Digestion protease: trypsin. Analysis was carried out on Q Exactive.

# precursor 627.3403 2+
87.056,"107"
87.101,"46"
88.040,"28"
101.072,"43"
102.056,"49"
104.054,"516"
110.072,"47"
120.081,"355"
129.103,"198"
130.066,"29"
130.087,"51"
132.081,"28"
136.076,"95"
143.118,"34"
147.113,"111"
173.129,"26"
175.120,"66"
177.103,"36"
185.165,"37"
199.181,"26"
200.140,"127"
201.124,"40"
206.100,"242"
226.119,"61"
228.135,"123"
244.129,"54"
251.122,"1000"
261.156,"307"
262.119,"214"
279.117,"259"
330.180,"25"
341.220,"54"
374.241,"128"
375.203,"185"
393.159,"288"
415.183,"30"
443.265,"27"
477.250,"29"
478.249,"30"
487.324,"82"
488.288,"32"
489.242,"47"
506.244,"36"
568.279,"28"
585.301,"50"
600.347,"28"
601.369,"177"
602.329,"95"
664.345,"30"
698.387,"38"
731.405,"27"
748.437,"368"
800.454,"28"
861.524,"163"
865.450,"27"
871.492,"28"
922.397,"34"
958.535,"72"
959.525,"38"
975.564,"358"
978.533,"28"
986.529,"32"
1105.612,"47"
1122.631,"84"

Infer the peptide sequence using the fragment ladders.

The 2+ precursor at m/z 627.3403 corresponds to a neutral mass of 1252.666 Da.

y series from the C-terminal end, starting value H2O + H+ (19.018):
y1 147.113: +128.095 = K
y2 261.156: +114.043 = N
y3 374.241: +113.085 = L/I
y4 487.324: +113.083 = L/I
y5 601.369: +114.045 = N
y6 748.437: +147.068 = F
y7 861.524: +113.087 = L/I
y8 975.564: +114.040 = N
y9 1122.631: +147.067 = F
Intact peptide (MH+) less the final y ion: 131.04 = M

With a proton (1.007) as the starting point, the b ladder from the N-terminus reads:
b2 279.117: +278.110 = a gap, perhaps D + Y, or F + M
b3 393.159: +114.042 = N
b4 506.244: +113.085 = L/I

Record: peptide MFNLFNLLNK, matched; mass 1252.664 Da, calculated. These steps cannot tell L from I.

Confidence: 0.99
Peak identities:
* 251.12 = a2
* 104.05 = imm M
* 748.44 = y6
* 975.56 = y8
* 120.08 = imm F
* 261.16 = y2
* 393.16 = b3
* 279.12 = b2
* 262.12 = internal-FN
* 129.10 = y1-18
* 375.20 = internal-FNL
* 601.37 = y5
* 861.52 = y7
* 374.24 = y3
* 200.14 = internal-NL-28
* 228.14 = internal-NL
* 147.11 = y1
* 87.06 = imm N
* 1122.63 = y9
* 487.32 = y4
* 958.54 = y8-17
* 244.13 = y2-17
* 341.22 = internal-NLL
* 130.09 = y1-17
* 1105.61 = y9-17
* 489.24 = internal-NLFN
* 959.53 = y8-17 isotope
* 506.24 = b4
* 488.29 = y8^2
* 478.25 = a4
* 731.41 = y6-17